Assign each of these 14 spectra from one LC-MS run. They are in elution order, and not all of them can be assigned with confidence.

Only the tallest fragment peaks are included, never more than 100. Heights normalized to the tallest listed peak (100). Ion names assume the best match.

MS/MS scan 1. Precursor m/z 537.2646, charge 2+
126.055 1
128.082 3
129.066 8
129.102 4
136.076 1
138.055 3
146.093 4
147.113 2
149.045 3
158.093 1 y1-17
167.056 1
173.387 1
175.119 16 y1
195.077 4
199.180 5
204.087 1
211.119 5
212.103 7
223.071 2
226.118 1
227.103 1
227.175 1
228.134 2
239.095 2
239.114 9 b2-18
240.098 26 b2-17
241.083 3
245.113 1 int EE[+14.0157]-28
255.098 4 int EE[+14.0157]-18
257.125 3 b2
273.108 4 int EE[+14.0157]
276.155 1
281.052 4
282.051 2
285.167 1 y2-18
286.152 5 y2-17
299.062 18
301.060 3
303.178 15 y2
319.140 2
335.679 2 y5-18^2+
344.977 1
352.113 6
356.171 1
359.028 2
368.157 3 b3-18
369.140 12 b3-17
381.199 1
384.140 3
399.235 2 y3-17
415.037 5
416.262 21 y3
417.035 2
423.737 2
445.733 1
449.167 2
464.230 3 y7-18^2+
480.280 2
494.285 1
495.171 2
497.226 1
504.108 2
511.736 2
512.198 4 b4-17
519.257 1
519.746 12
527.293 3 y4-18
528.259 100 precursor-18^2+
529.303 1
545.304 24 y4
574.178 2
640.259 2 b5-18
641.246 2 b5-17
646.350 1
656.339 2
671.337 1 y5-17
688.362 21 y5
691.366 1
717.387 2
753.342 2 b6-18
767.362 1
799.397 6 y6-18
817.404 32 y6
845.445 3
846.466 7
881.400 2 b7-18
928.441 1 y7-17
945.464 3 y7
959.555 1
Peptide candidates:
1) QQEE[+14.0157]ELQR, probability 0.90
Explained intensity: 66%
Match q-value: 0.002
Order taken from the database: none

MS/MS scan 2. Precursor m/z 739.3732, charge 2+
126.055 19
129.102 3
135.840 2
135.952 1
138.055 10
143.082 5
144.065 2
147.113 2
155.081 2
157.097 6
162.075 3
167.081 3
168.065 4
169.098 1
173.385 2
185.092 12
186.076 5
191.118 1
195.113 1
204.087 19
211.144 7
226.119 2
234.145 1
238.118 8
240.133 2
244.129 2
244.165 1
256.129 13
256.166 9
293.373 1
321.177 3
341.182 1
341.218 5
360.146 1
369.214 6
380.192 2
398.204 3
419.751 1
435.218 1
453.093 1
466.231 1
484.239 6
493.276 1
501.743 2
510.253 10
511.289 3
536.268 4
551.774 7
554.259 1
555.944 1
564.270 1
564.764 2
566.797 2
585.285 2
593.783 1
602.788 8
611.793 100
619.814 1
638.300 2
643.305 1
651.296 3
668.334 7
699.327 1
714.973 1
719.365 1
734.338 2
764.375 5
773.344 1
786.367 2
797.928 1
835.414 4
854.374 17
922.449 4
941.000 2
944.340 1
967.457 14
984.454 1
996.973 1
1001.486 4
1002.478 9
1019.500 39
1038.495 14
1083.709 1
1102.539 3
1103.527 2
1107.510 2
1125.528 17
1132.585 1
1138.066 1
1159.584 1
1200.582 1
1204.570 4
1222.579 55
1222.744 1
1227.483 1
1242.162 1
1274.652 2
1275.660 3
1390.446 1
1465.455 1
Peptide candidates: no peptide assigned

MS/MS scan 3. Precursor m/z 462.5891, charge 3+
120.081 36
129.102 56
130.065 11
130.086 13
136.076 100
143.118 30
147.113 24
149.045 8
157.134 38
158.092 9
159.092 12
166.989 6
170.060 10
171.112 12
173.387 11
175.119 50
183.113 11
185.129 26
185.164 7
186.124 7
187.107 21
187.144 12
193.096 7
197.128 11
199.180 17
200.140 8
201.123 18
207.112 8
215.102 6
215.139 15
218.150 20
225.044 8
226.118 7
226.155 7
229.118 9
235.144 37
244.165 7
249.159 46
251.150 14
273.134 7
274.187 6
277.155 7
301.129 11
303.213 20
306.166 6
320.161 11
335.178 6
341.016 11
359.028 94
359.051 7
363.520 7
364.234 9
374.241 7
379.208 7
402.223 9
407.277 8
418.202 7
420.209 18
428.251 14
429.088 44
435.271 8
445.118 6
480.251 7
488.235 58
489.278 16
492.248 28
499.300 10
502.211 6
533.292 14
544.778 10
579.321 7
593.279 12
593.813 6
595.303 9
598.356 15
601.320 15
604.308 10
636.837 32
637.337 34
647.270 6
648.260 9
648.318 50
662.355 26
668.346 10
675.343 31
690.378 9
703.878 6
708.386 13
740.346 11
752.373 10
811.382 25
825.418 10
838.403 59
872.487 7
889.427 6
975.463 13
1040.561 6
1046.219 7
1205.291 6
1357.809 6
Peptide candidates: not identified

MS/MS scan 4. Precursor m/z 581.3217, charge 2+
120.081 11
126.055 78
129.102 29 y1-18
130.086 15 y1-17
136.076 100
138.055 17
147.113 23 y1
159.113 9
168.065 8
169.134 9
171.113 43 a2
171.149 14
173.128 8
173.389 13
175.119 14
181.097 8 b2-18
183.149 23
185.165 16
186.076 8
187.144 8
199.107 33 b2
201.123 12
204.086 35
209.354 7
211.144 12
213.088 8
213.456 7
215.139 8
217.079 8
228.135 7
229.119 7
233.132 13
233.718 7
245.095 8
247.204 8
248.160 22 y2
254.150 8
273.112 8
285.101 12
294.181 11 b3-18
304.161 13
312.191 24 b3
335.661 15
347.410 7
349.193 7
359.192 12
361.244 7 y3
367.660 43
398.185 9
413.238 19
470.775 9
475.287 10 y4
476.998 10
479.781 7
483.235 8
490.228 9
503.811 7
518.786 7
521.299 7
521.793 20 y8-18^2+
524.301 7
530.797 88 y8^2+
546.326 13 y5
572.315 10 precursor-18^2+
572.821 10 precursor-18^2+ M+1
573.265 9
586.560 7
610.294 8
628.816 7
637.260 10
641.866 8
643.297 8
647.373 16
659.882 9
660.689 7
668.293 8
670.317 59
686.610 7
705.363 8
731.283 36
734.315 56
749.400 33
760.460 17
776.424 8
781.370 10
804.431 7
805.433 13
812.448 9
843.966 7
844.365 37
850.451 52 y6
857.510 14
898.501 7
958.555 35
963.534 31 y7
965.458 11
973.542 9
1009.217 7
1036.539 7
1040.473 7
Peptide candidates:
1) TPLT[+203.0794]ANITK, probability 0.50
2) TPLTAN[+203.0794]ITK, probability 0.35

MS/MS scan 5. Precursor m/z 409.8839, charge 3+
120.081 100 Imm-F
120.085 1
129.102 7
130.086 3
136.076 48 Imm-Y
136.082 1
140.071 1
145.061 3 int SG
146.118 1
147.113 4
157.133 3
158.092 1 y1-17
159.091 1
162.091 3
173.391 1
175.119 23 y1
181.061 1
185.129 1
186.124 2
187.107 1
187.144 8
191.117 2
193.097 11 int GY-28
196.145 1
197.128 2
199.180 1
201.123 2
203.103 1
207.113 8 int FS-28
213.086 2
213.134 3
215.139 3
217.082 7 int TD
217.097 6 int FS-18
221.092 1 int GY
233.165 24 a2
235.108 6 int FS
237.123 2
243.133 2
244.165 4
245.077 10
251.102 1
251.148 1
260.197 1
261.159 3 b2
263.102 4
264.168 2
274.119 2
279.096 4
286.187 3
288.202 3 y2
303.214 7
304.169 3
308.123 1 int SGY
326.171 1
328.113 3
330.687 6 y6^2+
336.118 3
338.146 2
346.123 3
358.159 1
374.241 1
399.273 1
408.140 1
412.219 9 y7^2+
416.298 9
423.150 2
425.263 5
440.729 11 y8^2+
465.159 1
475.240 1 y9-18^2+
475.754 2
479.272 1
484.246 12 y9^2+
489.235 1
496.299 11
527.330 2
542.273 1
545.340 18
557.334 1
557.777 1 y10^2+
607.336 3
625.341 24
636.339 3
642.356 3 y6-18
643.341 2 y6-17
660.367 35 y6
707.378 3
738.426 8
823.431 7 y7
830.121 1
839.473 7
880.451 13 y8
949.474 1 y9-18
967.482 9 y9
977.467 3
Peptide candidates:
1) LFSGYTDGVIR, probability 0.65
2) LFSGYDTGVIR, probability 0.35

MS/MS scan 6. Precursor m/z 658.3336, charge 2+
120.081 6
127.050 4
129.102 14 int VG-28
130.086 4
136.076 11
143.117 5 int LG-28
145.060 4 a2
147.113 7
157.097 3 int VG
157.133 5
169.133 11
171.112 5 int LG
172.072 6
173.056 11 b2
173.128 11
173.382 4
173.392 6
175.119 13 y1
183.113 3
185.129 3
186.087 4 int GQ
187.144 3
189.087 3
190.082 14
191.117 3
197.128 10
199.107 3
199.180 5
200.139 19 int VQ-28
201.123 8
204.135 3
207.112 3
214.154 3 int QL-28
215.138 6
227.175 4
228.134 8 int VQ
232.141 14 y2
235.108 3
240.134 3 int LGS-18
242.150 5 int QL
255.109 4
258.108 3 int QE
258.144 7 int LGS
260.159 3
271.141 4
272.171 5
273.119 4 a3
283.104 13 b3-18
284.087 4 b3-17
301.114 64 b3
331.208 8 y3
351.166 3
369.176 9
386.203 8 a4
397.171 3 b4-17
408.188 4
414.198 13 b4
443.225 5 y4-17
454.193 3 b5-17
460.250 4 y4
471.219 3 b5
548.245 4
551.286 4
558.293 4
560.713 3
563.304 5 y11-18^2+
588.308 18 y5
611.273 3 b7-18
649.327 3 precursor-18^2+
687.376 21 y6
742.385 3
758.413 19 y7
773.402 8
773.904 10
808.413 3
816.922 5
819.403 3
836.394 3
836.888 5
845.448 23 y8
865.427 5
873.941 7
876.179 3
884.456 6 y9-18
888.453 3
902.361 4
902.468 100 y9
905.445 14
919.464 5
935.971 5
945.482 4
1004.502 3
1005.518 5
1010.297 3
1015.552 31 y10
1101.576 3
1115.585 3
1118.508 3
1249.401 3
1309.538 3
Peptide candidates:
1) N[+0.9840]GQLGSAVQEVGR, probability 0.90
Explained intensity: 61%
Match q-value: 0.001
Order taken from the database: N1-G2

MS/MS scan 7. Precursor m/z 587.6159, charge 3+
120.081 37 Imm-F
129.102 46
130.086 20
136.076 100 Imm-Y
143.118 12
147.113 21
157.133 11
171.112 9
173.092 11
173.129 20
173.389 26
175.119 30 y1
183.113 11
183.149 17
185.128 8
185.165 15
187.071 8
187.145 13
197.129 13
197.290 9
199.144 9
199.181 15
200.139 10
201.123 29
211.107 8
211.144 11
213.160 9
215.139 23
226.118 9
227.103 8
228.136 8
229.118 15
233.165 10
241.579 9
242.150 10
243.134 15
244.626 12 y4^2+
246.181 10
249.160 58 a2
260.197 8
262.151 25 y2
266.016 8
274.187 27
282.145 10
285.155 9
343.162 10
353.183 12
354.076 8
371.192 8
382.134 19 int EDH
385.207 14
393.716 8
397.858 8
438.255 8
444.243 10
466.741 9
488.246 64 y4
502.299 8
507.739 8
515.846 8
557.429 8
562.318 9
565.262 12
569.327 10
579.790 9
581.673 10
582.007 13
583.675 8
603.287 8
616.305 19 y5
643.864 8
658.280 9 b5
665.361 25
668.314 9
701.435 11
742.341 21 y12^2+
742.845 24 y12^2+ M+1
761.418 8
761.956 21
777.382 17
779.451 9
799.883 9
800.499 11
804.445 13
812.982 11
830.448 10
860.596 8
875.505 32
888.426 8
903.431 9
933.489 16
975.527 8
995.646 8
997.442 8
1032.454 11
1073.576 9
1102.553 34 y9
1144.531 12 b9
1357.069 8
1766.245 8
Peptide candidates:
1) YIEDHPEFIQPESR via the M+1 peak, probability 0.75

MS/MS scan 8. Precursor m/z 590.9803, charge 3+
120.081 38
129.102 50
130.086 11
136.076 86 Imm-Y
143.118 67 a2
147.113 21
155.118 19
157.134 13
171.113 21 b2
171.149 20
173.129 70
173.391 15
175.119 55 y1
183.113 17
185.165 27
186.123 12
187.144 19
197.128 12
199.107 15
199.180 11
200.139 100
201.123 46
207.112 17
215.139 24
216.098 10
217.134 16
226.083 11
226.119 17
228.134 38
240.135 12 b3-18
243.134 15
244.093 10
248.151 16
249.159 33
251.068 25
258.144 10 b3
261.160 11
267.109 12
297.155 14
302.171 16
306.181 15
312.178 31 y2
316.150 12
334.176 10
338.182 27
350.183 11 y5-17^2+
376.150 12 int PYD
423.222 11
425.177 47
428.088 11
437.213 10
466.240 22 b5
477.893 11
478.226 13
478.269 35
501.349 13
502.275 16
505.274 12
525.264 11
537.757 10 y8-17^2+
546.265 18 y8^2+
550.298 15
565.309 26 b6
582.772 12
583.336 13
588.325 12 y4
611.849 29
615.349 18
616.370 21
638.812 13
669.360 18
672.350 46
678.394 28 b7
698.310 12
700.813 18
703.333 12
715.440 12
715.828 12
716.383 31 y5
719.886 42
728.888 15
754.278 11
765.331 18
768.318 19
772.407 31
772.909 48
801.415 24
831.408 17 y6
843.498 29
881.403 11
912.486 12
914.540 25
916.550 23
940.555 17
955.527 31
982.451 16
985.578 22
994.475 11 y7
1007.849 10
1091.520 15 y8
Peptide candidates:
1) VASHAVLPYDQYLHR via the M+2 peak, probability 0.99
Explained intensity: 22%
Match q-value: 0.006
Order taken from the database: V1-A2, H4-A5, Y12-L13

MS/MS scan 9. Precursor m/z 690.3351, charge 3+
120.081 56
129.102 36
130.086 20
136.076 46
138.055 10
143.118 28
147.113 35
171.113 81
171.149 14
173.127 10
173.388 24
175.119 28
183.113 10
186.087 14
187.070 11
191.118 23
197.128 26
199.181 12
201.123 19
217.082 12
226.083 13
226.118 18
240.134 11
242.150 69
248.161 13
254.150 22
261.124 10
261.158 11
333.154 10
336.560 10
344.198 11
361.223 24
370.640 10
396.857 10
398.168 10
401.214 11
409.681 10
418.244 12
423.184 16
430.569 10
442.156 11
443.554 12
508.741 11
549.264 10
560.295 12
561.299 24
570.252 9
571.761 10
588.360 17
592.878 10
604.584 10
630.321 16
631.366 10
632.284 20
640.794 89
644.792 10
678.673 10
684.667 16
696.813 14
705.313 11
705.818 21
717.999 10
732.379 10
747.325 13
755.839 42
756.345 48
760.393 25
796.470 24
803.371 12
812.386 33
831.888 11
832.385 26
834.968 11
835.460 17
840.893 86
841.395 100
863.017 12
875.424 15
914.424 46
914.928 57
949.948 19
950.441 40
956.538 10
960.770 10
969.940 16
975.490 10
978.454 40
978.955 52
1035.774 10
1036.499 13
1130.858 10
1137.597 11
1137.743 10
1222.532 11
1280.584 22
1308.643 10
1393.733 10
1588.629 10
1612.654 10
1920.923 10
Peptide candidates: unknown

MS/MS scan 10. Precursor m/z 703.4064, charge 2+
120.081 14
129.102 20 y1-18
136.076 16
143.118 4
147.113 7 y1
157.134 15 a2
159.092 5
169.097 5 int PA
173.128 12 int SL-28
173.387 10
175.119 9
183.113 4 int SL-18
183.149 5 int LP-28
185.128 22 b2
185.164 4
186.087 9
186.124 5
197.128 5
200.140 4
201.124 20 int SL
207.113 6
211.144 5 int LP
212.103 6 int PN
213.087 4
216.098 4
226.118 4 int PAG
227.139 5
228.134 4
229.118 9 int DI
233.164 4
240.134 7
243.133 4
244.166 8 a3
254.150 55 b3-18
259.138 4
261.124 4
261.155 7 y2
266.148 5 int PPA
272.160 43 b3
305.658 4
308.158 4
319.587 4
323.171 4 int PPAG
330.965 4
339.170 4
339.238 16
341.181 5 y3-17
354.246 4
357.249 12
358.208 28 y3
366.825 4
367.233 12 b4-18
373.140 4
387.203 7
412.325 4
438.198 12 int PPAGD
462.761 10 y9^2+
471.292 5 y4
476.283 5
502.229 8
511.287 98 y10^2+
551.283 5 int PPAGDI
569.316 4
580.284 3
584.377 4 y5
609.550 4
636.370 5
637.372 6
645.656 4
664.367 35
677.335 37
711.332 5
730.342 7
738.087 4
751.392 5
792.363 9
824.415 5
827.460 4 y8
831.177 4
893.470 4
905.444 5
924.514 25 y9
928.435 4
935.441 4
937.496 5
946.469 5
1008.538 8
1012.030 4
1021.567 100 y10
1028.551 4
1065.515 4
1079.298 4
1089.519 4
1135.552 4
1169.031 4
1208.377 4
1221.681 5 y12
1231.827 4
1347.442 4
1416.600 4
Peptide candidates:
1) LASLPPAGDILPNK, probability 0.99
Explained intensity: 57%
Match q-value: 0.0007
Order taken from the database: L1-A2, A7-D9

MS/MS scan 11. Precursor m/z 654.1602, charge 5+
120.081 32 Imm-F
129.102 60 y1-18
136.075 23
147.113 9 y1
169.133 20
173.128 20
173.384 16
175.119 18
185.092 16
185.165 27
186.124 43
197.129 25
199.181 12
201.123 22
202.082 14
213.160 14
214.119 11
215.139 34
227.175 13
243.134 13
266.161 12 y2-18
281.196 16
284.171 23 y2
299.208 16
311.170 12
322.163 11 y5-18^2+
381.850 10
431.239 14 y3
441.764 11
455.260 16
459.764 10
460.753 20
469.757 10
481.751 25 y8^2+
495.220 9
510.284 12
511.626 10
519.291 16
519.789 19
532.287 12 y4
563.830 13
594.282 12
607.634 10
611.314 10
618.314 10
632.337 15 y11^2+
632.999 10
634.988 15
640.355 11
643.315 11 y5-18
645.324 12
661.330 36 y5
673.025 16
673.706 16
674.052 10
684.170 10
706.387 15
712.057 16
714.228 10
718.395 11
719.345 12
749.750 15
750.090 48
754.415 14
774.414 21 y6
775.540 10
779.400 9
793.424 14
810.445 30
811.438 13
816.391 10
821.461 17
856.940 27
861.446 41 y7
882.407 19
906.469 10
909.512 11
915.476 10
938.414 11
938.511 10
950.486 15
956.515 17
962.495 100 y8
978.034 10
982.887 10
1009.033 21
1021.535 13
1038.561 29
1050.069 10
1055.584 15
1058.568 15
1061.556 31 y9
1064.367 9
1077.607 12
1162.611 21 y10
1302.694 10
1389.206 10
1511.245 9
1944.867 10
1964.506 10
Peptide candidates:
1) GQLAVNTPVEIVGIRPTQQTTVTSIETFHK via the M+2 peak, probability 0.90
Explained intensity: 27%
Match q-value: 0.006
Order taken from the database: G1-Q19

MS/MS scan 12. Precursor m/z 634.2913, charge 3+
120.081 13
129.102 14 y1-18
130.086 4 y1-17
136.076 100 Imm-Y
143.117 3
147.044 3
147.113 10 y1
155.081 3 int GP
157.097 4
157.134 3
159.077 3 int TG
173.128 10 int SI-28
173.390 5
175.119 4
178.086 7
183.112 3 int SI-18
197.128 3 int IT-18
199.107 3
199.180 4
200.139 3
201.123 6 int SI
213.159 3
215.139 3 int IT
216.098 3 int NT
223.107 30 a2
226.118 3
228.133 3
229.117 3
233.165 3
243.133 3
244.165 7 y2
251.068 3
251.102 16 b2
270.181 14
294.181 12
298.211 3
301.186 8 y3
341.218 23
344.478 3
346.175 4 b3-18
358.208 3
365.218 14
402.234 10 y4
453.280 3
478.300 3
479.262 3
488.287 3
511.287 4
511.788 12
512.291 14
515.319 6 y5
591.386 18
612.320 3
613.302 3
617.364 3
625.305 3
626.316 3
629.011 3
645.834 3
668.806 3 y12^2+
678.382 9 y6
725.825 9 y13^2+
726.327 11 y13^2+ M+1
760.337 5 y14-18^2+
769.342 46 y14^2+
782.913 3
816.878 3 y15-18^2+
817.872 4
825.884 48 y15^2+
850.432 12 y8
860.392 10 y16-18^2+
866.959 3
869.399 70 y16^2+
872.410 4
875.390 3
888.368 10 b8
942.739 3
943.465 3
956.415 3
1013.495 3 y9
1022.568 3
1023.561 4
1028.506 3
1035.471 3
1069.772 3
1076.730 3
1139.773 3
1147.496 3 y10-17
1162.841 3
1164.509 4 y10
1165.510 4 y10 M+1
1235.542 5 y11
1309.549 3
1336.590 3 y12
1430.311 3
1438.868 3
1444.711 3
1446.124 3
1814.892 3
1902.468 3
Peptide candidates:
1) YSISNTAEYGDYITGPK plus a sodium ion in place of a proton (+21.982 Da), site not determined, probability 0.90

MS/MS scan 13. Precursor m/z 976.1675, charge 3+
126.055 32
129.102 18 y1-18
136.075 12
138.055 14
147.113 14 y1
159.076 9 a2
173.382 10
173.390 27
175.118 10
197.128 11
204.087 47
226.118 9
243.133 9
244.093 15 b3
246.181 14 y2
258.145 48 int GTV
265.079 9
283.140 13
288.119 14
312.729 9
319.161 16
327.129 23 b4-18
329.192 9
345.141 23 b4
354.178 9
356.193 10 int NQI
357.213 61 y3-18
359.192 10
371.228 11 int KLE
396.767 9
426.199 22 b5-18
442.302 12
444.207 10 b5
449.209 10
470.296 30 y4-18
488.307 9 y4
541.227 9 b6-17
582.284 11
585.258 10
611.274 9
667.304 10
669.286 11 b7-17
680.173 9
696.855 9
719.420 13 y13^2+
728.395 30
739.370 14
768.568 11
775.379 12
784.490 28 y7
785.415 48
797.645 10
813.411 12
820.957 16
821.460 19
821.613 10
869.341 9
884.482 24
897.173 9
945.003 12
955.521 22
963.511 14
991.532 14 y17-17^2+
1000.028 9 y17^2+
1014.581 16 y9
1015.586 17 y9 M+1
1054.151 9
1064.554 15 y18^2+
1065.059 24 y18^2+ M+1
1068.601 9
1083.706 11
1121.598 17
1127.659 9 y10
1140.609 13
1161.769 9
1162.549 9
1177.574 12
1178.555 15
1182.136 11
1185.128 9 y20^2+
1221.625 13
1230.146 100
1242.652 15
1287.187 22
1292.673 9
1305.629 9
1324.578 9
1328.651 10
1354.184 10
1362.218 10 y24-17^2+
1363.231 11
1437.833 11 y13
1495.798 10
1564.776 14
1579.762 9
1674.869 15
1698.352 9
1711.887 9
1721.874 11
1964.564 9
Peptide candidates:
1) ADGTVNQIEGEAT[+203.0794]PVNLTEPAKLEVK, probability 0.65
2) ADGTVNQIEGEATPVN[+203.0794]LTEPAKLEVK, probability 0.20

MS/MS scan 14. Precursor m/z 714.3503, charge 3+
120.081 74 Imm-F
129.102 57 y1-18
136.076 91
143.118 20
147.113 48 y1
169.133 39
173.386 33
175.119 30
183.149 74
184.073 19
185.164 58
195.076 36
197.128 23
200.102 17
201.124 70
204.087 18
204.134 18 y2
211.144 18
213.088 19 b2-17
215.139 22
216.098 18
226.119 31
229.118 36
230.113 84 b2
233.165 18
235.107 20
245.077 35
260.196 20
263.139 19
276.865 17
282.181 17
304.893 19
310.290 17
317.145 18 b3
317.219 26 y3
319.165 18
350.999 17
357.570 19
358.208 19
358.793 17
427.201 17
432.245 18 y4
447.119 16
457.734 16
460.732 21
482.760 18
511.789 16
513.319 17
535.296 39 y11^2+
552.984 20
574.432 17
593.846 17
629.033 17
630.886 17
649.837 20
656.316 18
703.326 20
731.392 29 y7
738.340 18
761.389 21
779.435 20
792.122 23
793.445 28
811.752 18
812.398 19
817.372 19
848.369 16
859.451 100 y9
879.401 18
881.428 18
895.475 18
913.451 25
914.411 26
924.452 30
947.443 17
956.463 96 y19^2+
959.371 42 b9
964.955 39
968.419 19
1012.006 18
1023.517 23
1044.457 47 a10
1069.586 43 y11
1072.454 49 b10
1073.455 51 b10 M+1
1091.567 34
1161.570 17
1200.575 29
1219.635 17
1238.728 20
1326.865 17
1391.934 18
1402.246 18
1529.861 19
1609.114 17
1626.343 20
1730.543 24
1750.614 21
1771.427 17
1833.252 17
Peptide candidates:
1) TQSAFSEEGLPIGAGLEDLGK and a sodium ion in place of a proton (+21.982 Da), position not fixed by the fragments, probability 0.90

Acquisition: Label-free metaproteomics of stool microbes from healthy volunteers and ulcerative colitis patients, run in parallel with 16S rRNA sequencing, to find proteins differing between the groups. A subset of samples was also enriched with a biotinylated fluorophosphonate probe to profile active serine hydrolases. Conditions of this sample: organism: human gut microbiota; material: fecal microbes (stool). Protease used: trypsin. Spectra from Orbitrap Fusion, fragmentation method HCD.